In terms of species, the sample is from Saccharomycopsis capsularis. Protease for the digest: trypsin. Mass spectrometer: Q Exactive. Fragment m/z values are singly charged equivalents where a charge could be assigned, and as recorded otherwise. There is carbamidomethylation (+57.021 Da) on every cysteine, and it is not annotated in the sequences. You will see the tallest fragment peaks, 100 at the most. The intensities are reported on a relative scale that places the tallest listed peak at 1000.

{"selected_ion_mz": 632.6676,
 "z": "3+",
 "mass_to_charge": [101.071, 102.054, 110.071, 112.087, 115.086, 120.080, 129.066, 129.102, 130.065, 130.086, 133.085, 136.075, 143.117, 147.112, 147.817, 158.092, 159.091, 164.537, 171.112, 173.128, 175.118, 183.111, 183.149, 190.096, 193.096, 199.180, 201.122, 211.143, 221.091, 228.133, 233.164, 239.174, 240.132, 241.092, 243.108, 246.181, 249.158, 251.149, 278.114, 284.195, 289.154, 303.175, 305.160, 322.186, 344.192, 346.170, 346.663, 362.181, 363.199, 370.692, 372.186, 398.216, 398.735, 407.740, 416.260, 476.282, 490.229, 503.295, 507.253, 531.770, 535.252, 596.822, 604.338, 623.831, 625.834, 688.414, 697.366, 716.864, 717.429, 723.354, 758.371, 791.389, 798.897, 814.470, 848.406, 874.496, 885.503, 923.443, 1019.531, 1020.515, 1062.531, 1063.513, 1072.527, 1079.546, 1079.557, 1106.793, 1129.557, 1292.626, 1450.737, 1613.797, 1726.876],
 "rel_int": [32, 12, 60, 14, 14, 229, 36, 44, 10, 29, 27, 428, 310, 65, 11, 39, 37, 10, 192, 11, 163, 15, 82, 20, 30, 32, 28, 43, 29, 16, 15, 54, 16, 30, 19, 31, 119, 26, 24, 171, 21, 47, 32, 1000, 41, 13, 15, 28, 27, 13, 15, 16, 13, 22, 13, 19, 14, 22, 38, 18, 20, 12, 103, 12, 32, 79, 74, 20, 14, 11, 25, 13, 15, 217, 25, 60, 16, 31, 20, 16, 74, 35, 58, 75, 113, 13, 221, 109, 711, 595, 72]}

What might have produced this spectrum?
LHFFM[+15.9949]VGYAPLTSIGAR
Certainty: very strong

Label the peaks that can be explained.
110.071 = immonium H, 112.087 = immonium R-NH3, 120.080 = immonium F, 136.075 = immonium Y, 158.092 = y1-NH3, 175.118 = y1, 251.149 = b2, 303.175 = y3, 346.663 = b5++, 398.216 = b3, 398.735 = y8-H2O++, 407.740 = y8++, 416.260 = y4, 503.295 = y5, 604.338 = y6, 717.429 = y7, 791.389 = b6, 814.470 = y8, 848.406 = b7, 885.503 = y9, 1292.626 = b11

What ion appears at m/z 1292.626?
The ion observed at m/z 1292.626 is b11. It represents the first 11 residues (LHFFMVGYAPL), charge 1+.